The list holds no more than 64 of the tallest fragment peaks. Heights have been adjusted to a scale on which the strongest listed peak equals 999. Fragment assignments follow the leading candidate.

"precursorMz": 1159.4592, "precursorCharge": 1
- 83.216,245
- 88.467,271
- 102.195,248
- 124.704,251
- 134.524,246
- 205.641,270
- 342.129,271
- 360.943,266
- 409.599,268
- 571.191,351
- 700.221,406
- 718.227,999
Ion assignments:
342.129 b3
571.191 b5
718.227 b6
700.221 b6-H2O
Call: [-17.0265]-QTEDNM[+15.9949]LFY [high]
Modifications: cyclisation to pyroglutamate on the N-terminus and oxidation on M6 | Theoretical neutral mass: 1158.4539 Da | Precursor error: -1.7 ppm | Bond coverage: 3 of 8 | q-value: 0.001 | Organism: Homo sapiens

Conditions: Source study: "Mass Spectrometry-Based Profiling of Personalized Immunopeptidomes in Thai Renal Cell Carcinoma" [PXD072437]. Sample from Homo sapiens. The sample: material: kidney tumour tissue; clinical group: renal cell carcinoma; extract: HLA class I immunopeptides (W6/32 immunoprecipitation); fraction: 6. The spectra come from peptides that were not subjected to protease digestion. Mass spectrometer: Q Exactive HF.